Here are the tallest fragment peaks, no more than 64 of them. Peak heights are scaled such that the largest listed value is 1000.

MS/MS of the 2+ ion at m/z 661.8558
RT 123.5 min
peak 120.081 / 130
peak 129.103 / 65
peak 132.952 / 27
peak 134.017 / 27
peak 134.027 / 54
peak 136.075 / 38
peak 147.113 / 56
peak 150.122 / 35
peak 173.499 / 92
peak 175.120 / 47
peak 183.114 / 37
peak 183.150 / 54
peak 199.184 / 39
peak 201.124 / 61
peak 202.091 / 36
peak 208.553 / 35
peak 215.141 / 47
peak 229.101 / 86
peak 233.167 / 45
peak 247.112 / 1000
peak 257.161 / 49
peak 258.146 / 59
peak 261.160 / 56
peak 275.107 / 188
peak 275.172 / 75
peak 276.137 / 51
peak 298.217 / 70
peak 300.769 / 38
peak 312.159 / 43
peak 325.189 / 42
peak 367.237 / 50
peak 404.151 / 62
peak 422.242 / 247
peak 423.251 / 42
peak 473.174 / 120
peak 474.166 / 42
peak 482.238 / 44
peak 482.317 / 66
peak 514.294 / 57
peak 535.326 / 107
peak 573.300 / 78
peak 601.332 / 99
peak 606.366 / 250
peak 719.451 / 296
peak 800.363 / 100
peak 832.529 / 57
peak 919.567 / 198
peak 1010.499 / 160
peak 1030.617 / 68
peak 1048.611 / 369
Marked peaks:
147.113	y1 +K
275.172	y2 +Q
422.242	y3 +F
535.326	y4 +I
606.366	y5 +A
719.451	y6 +I
832.529	y7 +L
919.567	y8 +S
1048.611	y9 +E
275.107	b2 +C[Carboxymethyl]I
404.151	b3 +E
129.103	y1-H2O
257.161	y2-H2O
258.146	y2-NH3
473.174	b4-H2O
134.027	a1
247.112	a2
183.114	internal SL-H2O
201.124	internal SL
233.167	internal IF-CO
261.160	internal IF
276.137	internal FQ
298.217	internal LIA
120.081	Imm-F
Best hit: C[Carboxymethyl]IESLIAIFQK
P(correct): 0.99
Elemental formula: C60H99N13O18S | Theoretical neutral mass: 1321.6952 Da | Error: +1.4 ppm | Taxon: Sus scrofa

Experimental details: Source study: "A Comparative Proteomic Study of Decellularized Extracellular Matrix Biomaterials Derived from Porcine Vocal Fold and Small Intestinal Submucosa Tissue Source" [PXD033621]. The sample originates from Sus scrofa. Experimental condition: material: vocal fold; treatment: decellularized. Digest: trypsin. Instrument of acquisition: Orbitrap Fusion.